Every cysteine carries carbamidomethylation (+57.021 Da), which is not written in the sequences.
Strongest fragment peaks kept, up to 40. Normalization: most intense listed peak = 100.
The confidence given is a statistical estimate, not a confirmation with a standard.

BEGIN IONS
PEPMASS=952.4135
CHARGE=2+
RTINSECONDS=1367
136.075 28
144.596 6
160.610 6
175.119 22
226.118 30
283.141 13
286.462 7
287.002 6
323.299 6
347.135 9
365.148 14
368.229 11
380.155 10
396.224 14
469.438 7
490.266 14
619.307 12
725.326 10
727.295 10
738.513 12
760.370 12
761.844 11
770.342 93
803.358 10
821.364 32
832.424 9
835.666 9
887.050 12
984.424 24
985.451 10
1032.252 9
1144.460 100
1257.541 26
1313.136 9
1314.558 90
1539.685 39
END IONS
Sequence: YSNPQGICYSDETVDR, confident, 99%
Formula: C79H118N22O31S | Calculated mass: 1902.8054 Da | Backbone bonds with an ion: 9 of 15 | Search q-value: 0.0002 | Protein's organism: Anaerostipes caccae | Residues whose order the peaks leave open: Y1-N3, P4-Q5, S10-D11, T13-D15
Peak identities: 1144.460 [y9] | 770.342 [y13^2] | 1314.558 [y11] | 1539.685 [y13] | 821.364 [y7] | 226.118 [int PQ] | 136.075 [imm Y] | 1257.541 [y10] | 984.424 [y8] | 175.119 [y1] | 490.266 [y4] | 396.224 [int PQGI] | 365.148 [b3] | 283.141 [int PQG] | 619.307 [y5] | 760.370 [b7] | 803.358 [y7-H2O] | 347.135 [b3-H2O]

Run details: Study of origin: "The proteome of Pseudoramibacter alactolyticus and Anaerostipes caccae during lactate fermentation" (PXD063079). The study's record names Anaerostipes caccae and Pseudoramibacter alactolyticus. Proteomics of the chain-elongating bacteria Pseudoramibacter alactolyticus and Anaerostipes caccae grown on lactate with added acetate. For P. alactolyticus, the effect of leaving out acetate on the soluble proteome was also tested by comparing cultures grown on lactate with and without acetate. Experimental condition: material: cells; time: mid-exponential phase. The peptides come from proteins digested with trypsin. The measurements used Q Exactive as the mass spectrometer and HCD for fragmentation.